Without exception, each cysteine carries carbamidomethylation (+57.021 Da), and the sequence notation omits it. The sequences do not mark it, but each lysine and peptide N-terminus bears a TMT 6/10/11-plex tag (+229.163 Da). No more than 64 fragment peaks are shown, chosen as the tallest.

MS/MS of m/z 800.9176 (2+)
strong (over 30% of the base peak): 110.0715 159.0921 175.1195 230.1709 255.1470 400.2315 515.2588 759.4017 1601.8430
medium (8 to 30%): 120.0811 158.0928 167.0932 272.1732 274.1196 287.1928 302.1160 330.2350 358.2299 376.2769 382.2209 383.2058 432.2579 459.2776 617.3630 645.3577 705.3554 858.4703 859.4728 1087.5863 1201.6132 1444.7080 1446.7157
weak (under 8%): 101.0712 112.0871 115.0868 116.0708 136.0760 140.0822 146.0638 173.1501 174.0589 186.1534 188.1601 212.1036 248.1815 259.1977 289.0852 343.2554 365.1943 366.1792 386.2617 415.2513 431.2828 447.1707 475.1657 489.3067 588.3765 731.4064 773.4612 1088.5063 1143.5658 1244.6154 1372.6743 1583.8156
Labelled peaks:
mz,ion
175.12,y1+ +R
272.17,y2+ +P
400.23,y3+ +Q
515.26,y4+ +D
287.19,b1+ +G
358.23,b2+ +A
459.28,b3+ +T
645.36,b4+ +W
759.40,b5+ +N
858.47,b6+ +V
1201.61,b9+ +LDD
158.09,y1-NH3+
255.15,y2-NH3+
382.22,y3-H2O+
383.21,y3-NH3+
259.20,a1+
330.24,a2+
431.28,a3+
617.36,a4+
731.41,a5+
101.07,Imm-Q
112.09,Imm-R-NH3
159.09,Imm-W
230.17,intact tag
Best hit: GATWNVLDDQPR
How sure: confident
Formula: C67[13C]4H110N19[15N]O22
Calculated monoisotopic mass: 1599.8208 Da
Mass error: -0.1 ppm
Matched intensity: 61%
Cleavages seen: 10 of 11
Protein's organism: Homo sapiens
Measured neutral mass: 1599.821 Da
Stretches of unproven order: L7-D8

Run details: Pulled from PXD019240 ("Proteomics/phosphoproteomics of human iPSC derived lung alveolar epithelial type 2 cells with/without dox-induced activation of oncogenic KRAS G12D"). Taxonomy: Homo sapiens. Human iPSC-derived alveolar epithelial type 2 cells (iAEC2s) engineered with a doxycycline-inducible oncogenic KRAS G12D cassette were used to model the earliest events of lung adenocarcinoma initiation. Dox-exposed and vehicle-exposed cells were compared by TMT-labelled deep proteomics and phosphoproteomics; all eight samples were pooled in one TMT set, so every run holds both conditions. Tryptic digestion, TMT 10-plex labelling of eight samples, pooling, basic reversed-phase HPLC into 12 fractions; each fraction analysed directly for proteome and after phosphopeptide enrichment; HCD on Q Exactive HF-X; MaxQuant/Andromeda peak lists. The peptides result from digestion with trypsin. Instrument for these spectra: Q Exactive HF-X. Multiply charged fragments may be listed at their singly charged m/z, since the data were charge-deconvoluted.